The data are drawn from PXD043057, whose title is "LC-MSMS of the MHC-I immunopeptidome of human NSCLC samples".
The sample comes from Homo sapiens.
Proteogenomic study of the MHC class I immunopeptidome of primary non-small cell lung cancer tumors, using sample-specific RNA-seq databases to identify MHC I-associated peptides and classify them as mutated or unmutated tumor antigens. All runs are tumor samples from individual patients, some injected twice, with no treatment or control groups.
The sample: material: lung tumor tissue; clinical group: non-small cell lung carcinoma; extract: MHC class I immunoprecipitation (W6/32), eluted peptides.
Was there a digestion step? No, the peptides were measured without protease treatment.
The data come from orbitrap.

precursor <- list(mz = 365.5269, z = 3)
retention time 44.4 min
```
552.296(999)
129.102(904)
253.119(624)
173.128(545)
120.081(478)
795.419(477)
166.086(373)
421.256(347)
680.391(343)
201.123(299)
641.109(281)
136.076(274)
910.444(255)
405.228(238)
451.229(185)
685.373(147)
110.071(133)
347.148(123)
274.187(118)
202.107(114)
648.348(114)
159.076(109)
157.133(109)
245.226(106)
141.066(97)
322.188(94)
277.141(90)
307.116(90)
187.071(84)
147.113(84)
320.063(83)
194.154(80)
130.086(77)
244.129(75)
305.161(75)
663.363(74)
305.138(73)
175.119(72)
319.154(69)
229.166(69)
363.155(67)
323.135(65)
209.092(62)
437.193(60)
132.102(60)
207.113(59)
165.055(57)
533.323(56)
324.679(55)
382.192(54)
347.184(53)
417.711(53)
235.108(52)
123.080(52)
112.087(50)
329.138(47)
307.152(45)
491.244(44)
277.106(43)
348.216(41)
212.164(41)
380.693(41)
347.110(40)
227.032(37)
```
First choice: LADDKMVRF
Posterior probability: 99%
Modified residues: none
Elemental formula: C48H79N13O14S
Monoisotopic mass: 1093.5590 Da
Error: -0.1 ppm
Explained intensity: 36%
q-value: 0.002
Protein's organism: Homo sapiens
Order not fixed by the main ion series: none
Interpreted peaks:
m/z 166.086: y1
m/z 322.188: y2
m/z 421.256: y3
m/z 552.296: y4
m/z 680.391: y5
m/z 795.419: y6
m/z 910.444: y7
m/z 491.244: y8^2
m/z 305.161: y2-17
m/z 663.363: y5-17
m/z 157.133: a2
m/z 112.087: Imm-R-17
m/z 120.081: Imm-F